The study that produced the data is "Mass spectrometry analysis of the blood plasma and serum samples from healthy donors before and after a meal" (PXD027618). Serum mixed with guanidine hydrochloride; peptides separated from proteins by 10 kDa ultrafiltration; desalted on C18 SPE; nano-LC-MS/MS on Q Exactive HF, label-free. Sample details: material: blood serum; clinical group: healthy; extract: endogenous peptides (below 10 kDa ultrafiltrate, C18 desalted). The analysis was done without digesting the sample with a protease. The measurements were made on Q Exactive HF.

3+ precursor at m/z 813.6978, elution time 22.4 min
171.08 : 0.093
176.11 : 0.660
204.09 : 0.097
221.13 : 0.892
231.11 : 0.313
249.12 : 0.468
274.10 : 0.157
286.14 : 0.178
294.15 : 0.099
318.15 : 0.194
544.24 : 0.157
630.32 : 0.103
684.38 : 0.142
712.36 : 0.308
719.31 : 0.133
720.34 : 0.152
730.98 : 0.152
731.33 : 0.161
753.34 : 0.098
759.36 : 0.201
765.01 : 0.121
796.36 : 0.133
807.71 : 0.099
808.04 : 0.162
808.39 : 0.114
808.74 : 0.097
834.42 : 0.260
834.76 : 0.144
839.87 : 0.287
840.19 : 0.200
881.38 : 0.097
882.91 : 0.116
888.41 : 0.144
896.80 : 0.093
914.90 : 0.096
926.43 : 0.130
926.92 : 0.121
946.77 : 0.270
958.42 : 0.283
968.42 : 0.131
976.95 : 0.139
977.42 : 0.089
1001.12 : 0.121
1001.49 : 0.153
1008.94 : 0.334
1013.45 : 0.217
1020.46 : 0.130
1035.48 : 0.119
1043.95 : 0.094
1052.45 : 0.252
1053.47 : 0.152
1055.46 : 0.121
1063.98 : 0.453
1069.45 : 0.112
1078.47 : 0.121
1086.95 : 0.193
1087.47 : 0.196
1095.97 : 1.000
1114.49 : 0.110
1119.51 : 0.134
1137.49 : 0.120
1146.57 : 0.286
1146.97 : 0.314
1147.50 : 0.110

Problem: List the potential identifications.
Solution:
1. FTSSTSYNRGDSTFESKSYKM[Oxidation], almost certain, 99%

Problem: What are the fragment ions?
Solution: y2 at 294.15, y4 at 544.24, y6 at 759.36, y7 at 888.41, y8 at 1035.48, y15 2+ at 914.90, y16 2+ at 958.42, y17 2+ at 1008.94, y18 2+ at 1052.45, y19 2+ at 1095.97, b2 at 249.12, y9-NH3 at 1119.51, y15-CH4SO 2+ at 882.91, y18-CH4SO 2+ at 1020.46, y18-NH3 2+ at 1043.95, y19-CH4SO 2+ at 1063.98, y19-NH3 2+ at 1087.47, y20-H2O 2+ at 1137.49, b2-H2O at 231.11, b3-H2O at 318.15, a2 at 221.13, parent-H2O 3+ at 807.71, parent-NH3 3+ at 808.04

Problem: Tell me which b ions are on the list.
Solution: b2.